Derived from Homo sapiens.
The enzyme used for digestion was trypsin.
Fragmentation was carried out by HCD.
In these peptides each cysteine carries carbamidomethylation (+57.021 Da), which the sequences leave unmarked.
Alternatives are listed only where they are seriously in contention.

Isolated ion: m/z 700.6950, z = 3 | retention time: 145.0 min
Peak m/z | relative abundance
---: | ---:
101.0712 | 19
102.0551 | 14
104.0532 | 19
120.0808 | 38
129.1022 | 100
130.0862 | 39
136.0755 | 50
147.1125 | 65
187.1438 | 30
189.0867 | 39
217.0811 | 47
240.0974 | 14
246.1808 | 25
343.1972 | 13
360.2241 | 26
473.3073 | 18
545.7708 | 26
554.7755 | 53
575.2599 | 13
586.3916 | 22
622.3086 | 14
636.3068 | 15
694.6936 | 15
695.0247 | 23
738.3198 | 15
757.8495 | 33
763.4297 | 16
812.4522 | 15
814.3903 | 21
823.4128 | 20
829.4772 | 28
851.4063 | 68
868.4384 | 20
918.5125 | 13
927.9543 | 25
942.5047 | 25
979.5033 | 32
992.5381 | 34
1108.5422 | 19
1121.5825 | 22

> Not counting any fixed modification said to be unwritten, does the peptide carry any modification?
No, none to report.

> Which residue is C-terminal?
Lysine [K].

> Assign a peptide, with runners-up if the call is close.
SEMARYLKEYQDLLNVK (0.99)

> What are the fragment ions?
y1: 147.1125
y2: 246.1808
y3: 360.2241
y4: 473.3073
y5: 586.3916
y7: 829.4772
y8: 992.5381
y9: 1121.5825
y15++: 942.5047
b2: 217.0811
b5: 575.2599
b6: 738.3198
b7: 851.4063
b8: 979.5033
b9: 1108.5422
b9++: 554.7755
b10++: 636.3068
b12++: 757.8495
b13++: 814.3903
b15++: 927.9543
y1-H2O: 129.1022
y1-NH3: 130.0862
y3-NH3: 343.1972
y7-NH3: 812.4522
b9-H2O++: 545.7708
a2: 189.0867
a7: 823.4128
parent-H2O+++: 694.6936
parent-NH3+++: 695.0247
Q immonium: 101.0712
E immonium: 102.0551
M immonium: 104.0532
Y immonium: 136.0755

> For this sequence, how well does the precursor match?
Computed m/z 700.6980, giving -4.3 ppm error.